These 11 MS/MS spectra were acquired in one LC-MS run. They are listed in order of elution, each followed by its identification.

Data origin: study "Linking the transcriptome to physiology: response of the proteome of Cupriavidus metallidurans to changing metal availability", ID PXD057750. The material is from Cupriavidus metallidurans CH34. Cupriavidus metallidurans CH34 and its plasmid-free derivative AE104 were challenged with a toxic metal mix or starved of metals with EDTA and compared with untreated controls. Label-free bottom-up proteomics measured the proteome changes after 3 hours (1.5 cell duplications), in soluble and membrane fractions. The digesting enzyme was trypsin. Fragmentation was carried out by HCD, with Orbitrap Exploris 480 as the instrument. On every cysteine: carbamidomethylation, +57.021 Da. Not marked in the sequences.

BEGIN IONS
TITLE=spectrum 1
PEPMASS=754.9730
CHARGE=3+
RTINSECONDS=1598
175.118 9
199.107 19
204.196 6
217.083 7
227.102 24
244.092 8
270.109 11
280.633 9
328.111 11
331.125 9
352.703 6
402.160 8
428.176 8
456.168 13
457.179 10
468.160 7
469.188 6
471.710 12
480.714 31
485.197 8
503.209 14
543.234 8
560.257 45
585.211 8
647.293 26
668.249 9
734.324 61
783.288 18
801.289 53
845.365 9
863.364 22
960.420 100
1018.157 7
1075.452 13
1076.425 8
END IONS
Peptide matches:
* ASQDTPGDGEETDPESSPCQR (probable)
Calculated monoisotopic mass: 2261.8979 Da; Error: -0.3 ppm; Explained intensity: 74%; Order not fixed by the main ion series: A1-D4, P6-T12, P18-Q20
Identified fragments: y1 (175.118), y4 (560.257), y4++ (280.633), y5 (647.293), y6 (734.324), y7 (863.364), y8 (960.420), y8++ (480.714), y9 (1075.452), b4 (402.160), b5 (503.209), y4-NH3 (543.234), y7-H2O (845.365), y8-H2O++ (471.710), b3-NH3 (270.109), b5-H2O (485.197), int(TP) (199.107), int(DT) (217.083), int(PE) (227.102), int(QD) (244.092), int(SQD) (331.125), int(PGDGEE) (585.211)

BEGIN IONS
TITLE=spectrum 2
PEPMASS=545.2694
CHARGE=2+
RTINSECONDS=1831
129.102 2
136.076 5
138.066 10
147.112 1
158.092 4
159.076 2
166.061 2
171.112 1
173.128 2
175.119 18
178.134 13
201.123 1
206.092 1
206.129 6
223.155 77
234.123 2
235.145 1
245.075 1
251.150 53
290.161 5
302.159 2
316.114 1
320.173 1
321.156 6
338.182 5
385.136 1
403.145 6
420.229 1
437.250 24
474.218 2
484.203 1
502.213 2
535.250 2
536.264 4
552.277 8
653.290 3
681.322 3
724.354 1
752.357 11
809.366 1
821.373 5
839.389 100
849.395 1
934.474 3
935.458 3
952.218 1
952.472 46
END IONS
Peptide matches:
* HLSAEDVYR (secure)
Calculated monoisotopic mass: 1088.5251 Da; Error: -0.8 ppm; Explained intensity: 86%; Order not fixed by the main ion series: none
Identified fragments: y1 (175.119), y3 (437.250), y4 (552.277), y5 (681.322), y7 (839.389), y8 (952.472), b2 (251.150), b3 (338.182), b6 (653.290), b7 (752.357), y1-NH3 (158.092), y2-NH3 (321.156), y4-NH3 (535.250), y7-H2O (821.373), b3-H2O (320.173), a2 (223.155), precursor-H2O++ (536.264), int(SA) (159.076), int(LS-CO) (173.128), int(LS) (201.123), int(ED) (245.075), int(AED) (316.114), int(SAED) (403.145), immonium Y (136.076)

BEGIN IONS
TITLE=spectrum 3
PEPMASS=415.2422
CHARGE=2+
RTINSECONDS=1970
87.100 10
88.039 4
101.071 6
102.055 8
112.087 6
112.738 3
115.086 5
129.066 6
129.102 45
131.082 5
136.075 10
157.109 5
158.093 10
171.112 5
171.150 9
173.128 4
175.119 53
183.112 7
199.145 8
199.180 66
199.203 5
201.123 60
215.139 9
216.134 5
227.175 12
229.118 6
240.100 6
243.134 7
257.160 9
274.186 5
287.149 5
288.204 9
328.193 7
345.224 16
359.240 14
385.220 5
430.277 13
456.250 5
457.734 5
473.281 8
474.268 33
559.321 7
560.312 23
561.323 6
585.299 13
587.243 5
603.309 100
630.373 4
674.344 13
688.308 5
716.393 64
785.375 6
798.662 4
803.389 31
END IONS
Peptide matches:
* ILEEAVR (secure)
Calculated monoisotopic mass: 828.4705 Da; Error: -0.8 ppm; Explained intensity: 52%; Order not fixed by the main ion series: none
Identified fragments: y1 (175.119), y2 (274.186), y3 (345.224), y4 (474.268), y5 (603.309), y6 (716.393), b2 (227.175), y1-H2O (157.109), y1-NH3 (158.093), y2-NH3 (257.160), y5-H2O (585.299), a2 (199.180), int(AV) (171.112), int(LE-CO) (215.139), int(LE) (243.134), immonium E (102.055), immonium R-NH3 (112.087)
Another precursor seems to contribute: DLSKEDEAALR, charge 3, m/z 416.21; its peaks: b2 (229.118), y2 (288.204), y3 (359.240), y4 (430.277), y5 (559.321), y6 (674.344), y7 (803.389)

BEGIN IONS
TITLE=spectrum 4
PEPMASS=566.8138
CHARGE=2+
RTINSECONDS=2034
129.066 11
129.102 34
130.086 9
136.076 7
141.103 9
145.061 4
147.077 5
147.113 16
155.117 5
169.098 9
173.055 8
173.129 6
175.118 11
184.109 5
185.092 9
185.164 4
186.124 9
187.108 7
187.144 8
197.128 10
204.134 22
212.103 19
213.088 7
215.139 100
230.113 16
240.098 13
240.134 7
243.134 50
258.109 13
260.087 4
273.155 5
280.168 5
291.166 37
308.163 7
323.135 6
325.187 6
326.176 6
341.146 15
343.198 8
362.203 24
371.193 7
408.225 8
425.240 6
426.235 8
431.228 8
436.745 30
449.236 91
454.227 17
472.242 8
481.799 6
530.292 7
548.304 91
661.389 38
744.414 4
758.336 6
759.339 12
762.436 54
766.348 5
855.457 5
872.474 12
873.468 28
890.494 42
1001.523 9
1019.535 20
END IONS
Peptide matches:
* IEQTIVSASGK (secure)
Calculated monoisotopic mass: 1131.6136 Da; Error: -0.4 ppm; Explained intensity: 77%; Order not fixed by the main ion series: none
Identified fragments: y1 (147.113), y2 (204.134), y3 (291.166), y4 (362.203), y5 (449.236), y6 (548.304), y7 (661.389), y8 (762.436), y9 (890.494), y10 (1019.535), b2 (243.134), b3 (371.193), b4 (472.242), y1-H2O (129.102), y1-NH3 (130.086), y2-H2O (186.124), y2-NH3 (187.108), y3-H2O (273.155), y5-H2O (431.228), y6-H2O (530.292), y9-NH3 (873.468), y9-H2O++ (436.745), y10-H2O (1001.523), b4-H2O (454.227), a2 (215.139), a3 (343.198), int(SG) (145.061), int(QT-H2O) (212.103), int(QT) (230.113), int(EQ-H2O) (240.098), int(EQ) (258.109)

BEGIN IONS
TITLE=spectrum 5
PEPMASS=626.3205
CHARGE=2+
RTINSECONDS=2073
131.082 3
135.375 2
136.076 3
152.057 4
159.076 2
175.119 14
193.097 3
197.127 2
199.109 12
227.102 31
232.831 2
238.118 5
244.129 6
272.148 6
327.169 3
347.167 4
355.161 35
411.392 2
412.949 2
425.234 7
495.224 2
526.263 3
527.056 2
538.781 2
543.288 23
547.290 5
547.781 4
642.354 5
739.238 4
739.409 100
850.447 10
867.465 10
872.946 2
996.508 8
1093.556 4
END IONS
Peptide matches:
* GTPEQPVPVGDR (secure)
Calculated monoisotopic mass: 1250.6255 Da; Error: +0.7 ppm; Explained intensity: 85%; Order not fixed by the main ion series: G1-T2, P8-V9, G10-D11
Identified fragments: y1 (175.119), y3 (347.167), y5 (543.288), y6 (642.354), y7 (739.409), y8 (867.465), y9 (996.508), y10 (1093.556), y10++ (547.290), b2 (159.076), y5-NH3 (526.263), y8-NH3 (850.447), y8-H2O++ (425.234), b3-H2O (238.118), b5-H2O (495.224), a2 (131.082), int(PV) (197.127), int(TP) (199.109), int(PE) (227.102), int(PEQ) (355.161)

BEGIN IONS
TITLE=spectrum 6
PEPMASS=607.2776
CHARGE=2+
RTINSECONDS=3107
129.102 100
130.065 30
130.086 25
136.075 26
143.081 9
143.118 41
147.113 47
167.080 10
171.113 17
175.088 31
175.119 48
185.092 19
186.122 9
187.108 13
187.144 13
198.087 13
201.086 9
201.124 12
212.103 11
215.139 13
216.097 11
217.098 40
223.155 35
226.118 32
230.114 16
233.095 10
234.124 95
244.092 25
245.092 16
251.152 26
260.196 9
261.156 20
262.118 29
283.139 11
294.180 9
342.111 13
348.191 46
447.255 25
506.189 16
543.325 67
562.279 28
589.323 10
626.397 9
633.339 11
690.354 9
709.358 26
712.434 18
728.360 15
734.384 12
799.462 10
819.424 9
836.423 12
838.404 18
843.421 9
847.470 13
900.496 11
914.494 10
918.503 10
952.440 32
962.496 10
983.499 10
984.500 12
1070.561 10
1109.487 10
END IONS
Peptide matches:
* NFNEFDVSNK (secure)
Calculated monoisotopic mass: 1212.5411 Da; Error: -0.4 ppm; Explained intensity: 38%; Order not fixed by the main ion series: N1-F2
Identified fragments: y1 (147.113), y2 (261.156), y3 (348.191), y4 (447.255), y5 (562.279), y6 (709.358), y7 (838.404), y8 (952.440), b2 (262.118), y1-H2O (129.102), y1-NH3 (130.086), b2-NH3 (245.092), a2 (234.124), int(NEFD) (506.189)

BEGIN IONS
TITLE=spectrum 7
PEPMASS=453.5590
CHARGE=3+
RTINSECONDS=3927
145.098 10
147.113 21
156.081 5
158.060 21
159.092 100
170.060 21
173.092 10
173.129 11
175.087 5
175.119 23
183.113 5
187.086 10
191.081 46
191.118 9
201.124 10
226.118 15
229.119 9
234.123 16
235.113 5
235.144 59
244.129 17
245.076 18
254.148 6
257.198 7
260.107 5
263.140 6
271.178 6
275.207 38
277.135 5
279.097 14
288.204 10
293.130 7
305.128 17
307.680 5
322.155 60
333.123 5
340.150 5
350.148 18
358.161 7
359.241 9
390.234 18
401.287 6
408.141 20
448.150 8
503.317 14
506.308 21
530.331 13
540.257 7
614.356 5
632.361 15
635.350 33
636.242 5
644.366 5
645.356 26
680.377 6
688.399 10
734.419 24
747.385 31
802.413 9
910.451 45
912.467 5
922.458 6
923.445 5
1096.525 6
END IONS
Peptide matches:
* VYWYDEIDKK (secure)
Calculated monoisotopic mass: 1357.6554 Da; Error: -0.2 ppm; Explained intensity: 40%; Order not fixed by the main ion series: V1-Y2
Identified fragments: y1 (147.113), y2 (275.207), y3 (390.234), y4 (503.317), y5 (632.361), y6 (747.385), y7 (910.451), y8 (1096.525), b2 (263.140), y2-H2O (257.198), y5-H2O (614.356), y5-H2O++ (307.680), y8-NH3++ (540.257), a2 (235.144), int(DEI-H2O) (340.150), int(DEI) (358.161), int(YDE) (408.141), immonium W (159.092)
Another precursor seems to contribute: ATVEFALR, charge 2, m/z 453.76; its peaks: b2 (173.092), y1 (175.119), y2 (288.204), y3 (359.241), y4 (506.308), y5 (635.350), y6 (734.419)

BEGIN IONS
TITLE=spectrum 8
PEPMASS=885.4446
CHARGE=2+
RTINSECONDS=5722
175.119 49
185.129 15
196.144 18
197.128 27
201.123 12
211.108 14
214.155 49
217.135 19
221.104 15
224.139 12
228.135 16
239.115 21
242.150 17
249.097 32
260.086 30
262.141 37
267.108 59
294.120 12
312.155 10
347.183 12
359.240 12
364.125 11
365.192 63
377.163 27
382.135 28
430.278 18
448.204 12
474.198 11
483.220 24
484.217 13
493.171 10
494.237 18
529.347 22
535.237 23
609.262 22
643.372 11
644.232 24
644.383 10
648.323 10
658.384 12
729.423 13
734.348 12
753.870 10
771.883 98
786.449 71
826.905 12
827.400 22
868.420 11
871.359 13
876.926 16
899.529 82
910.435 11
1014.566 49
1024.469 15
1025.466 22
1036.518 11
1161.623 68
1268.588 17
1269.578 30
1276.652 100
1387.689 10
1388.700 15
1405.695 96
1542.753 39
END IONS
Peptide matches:
* VQHEDFDLGAEVAALR (secure)
Calculated monoisotopic mass: 1768.8744 Da; Error: +0.1 ppm; Explained intensity: 68%; Order not fixed by the main ion series: V1-Q2, A14-L15
Identified fragments: y1 (175.119), y3 (359.240), y4 (430.278), y5 (529.347), y6 (658.384), y7 (729.423), y8 (786.449), y9 (899.529), y10 (1014.566), y11 (1161.623), y12 (1276.652), y13 (1405.695), y14 (1542.753), y14++ (771.883), b2 (228.135), b3 (365.192), b4 (494.237), b5 (609.262), b7 (871.359), y13-H2O (1387.689), y15-H2O++ (826.905), y15-NH3++ (827.400), b2-NH3 (211.108), b3-H2O (347.183), b8-NH3++ (484.217), precursor-NH3++ (876.926), int(AL) (185.129), int(HE-CO) (239.115), int(LGA) (242.150), int(HE-H2O) (249.097), int(HE) (267.108), int(HED-H2O) (364.125), int(HED) (382.135), y13-H2O M+1 (1388.700)

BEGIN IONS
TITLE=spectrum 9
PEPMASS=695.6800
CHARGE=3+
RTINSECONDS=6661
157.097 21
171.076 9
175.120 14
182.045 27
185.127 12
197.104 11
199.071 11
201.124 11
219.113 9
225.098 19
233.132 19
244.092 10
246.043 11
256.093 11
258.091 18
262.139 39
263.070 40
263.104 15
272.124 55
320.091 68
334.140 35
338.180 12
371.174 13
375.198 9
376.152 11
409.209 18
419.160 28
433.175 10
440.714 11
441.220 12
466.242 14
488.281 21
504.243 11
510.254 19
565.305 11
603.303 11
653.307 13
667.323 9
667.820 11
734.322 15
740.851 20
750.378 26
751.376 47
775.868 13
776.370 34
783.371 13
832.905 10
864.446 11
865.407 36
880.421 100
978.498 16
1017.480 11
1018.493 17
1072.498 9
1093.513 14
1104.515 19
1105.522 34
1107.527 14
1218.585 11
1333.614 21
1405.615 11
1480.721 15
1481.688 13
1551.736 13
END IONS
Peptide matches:
* SHLGAVEGIQDLDFDLAER (secure)
Calculated monoisotopic mass: 2084.0174 Da; Error: +0.3 ppm; Explained intensity: 23%; Order not fixed by the main ion series: S1-H2, G4-A5, E7-G8, A17-E18
Identified fragments: y1 (175.120), y3 (375.198), y4 (488.281), y5 (603.303), y6 (750.378), y7 (865.407), y8 (978.498), y9 (1093.513), b2 (225.098), b3 (338.180), b5 (466.242), b6 (565.305), b8 (751.376), b9 (864.446), b11 (1107.527), a2 (197.104)
Another precursor seems to contribute: VGDM(+15.99)IAFDISHPCLTFDK, charge 3, m/z 694.66; its peaks: b2 (157.097), y2 (262.139), b3 (272.124), y3 (409.209), b4 (419.160), y4 (510.254), y6 (783.371), y7 (880.421), y8 (1017.480), y9 (1104.515)

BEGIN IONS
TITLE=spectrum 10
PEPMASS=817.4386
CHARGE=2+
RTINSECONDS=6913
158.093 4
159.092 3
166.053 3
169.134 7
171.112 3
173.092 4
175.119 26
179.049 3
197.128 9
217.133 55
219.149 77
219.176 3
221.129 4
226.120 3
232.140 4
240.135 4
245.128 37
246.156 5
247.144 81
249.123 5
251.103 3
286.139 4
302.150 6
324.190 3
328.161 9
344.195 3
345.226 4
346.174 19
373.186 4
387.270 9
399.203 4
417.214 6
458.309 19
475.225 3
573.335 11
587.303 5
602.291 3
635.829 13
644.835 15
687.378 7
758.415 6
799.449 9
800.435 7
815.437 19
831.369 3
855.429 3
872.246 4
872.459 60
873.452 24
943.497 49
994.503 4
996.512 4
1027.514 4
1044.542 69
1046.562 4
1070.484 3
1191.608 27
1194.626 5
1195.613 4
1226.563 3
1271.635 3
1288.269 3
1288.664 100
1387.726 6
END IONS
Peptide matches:
* FVVPFTAGGANDLVAR (secure)
Calculated monoisotopic mass: 1632.8624 Da; Error: +0.2 ppm; Explained intensity: 84%; Order not fixed by the main ion series: F1-V2
Identified fragments: y1 (175.119), y2 (246.156), y3 (345.226), y4 (458.309), y5 (573.335), y6 (687.378), y7 (758.415), y8 (815.437), y9 (872.459), y10 (943.497), y11 (1044.542), y12 (1191.608), y13 (1288.664), y13++ (644.835), y14 (1387.726), b2 (247.144), y1-NH3 (158.093), y9-NH3 (855.429), y11-NH3 (1027.514), y12-H2O++ (587.303), y13-H2O++ (635.829), b13-H2O (1271.635), a2 (219.149), int(VP-CO) (169.134), int(VA) (171.112), int(TA) (173.092), int(VP) (197.128), int(PF-CO) (217.133), int(FT-CO) (221.129), int(PF) (245.128), int(FT) (249.123), int(VPF) (344.195), int(PFT) (346.174), int(PFTA) (417.214)

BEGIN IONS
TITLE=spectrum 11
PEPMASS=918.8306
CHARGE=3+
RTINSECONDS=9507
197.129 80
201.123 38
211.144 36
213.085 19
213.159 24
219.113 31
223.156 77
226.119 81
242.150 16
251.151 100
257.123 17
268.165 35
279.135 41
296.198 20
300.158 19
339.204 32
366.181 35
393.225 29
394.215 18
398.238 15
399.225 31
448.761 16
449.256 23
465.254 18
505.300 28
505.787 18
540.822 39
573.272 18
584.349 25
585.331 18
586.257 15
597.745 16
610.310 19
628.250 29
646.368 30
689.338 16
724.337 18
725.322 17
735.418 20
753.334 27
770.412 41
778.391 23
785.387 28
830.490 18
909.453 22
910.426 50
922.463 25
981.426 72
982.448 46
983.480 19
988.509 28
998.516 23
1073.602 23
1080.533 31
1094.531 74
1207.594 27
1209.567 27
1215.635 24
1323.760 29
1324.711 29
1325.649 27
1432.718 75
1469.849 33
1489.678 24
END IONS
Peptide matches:
* HLPAALHGVLALEPQIIAWSEDFAR (probable)
Calculated monoisotopic mass: 2753.4653 Da; Error: +1.7 ppm; Explained intensity: 30%; Order not fixed by the main ion series: H1-L2, P3-G8, L12-E13, P14-Q15, A18-W19, S20-D22, F23-R25
Identified fragments: y3 (393.225), y6 (724.337), y8 (981.426), y9 (1094.531), y10 (1207.594), y12 (1432.718), b2 (251.151), b8++ (399.225), b9++ (448.761), b10++ (505.300), b11++ (540.822), a2 (223.156), int(PQI) (339.204)